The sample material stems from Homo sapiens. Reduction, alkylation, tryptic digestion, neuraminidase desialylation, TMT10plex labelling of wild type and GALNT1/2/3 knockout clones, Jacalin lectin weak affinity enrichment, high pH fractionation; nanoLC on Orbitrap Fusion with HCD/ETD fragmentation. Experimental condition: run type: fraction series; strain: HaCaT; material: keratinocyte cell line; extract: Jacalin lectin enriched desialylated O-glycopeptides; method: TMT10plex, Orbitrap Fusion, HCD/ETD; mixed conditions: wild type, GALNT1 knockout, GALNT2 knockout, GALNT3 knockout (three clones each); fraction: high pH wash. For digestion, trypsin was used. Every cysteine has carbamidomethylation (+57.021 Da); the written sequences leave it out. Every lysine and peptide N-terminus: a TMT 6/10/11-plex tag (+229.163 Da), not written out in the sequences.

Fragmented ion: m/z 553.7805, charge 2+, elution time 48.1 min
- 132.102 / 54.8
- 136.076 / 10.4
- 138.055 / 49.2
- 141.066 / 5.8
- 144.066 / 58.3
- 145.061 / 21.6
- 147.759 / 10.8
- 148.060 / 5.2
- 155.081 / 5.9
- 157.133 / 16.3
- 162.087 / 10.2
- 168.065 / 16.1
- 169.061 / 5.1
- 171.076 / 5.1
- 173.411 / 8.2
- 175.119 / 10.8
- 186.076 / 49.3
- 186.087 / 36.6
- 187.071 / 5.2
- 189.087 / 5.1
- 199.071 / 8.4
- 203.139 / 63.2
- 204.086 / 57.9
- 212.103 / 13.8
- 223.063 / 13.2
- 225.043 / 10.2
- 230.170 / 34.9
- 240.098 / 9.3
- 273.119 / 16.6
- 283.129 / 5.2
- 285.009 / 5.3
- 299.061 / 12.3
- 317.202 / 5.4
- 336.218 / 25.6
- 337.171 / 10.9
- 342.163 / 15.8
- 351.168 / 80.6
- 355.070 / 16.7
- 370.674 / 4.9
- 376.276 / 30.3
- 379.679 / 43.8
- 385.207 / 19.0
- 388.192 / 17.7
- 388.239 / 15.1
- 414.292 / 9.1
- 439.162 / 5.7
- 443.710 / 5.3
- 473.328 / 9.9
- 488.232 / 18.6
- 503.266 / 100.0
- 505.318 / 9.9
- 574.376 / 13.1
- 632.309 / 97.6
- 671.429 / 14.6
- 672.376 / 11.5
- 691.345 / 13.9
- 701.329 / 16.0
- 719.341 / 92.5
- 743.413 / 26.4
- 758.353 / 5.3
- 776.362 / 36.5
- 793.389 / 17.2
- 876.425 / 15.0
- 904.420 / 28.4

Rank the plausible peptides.
SADESGQAL
How sure: 99%

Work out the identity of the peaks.
132.10 = y1, 203.14 = y2, 317.20 = b1, 388.24 = b2, 503.27 = b3, 632.31 = b4, 719.34 = b5, 776.36 = b6, 904.42 = b7, 701.33 = b5-H2O, 758.35 = b6-H2O, 691.35 = a5, 876.43 = a7, 273.12 = int. SGQ, 230.17 = tag ion

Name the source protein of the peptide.
Spectrin alpha chain, non-erythrocytic 1 (SPTAN1, Q13813), residues 419 to 427.

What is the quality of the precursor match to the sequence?
Calculation gives m/z 553.7800, hence an error of +0.9 ppm.

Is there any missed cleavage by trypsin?
The peptide contains none.

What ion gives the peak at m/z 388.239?
m/z 388.239 = b2; the first 2 residues (SA), charge 1+.